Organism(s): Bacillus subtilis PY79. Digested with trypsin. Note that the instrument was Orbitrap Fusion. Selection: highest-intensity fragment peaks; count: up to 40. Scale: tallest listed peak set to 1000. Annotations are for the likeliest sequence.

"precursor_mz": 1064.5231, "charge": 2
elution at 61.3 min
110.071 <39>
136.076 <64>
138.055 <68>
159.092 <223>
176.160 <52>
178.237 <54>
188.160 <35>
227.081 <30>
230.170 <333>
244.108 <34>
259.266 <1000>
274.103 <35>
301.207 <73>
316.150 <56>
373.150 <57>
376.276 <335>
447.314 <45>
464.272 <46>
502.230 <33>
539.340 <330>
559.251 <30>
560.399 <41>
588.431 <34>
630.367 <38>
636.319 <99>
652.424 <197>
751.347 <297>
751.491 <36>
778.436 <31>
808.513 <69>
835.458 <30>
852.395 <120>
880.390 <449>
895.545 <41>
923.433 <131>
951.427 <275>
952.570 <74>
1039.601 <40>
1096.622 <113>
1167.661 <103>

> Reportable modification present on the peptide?
Yes, the peptide has a TMT 6/10/11-plex tag on K19.

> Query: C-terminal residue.
K (lysine).

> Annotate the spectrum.
376.28: y1, 539.34: y2, 652.42: y3, 751.49: y4, 808.51: y5, 895.55: y6, 952.57: y7, 1039.60: y8, 1096.62: y9, 1167.66: y10, 316.15: b3, 502.23: b4, 559.25: b5, 274.10: int GES, 373.15: int WGE, 136.08: Y immonium, 159.09: W immonium, 230.17: intact tag

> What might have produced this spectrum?
SDIWGESGEAGSGSGVIYK[+229.1629]
Est. probability: 99%

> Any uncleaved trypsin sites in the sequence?
No.

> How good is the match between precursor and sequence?
The expected m/z is 1064.5234, making the error -0.3 ppm.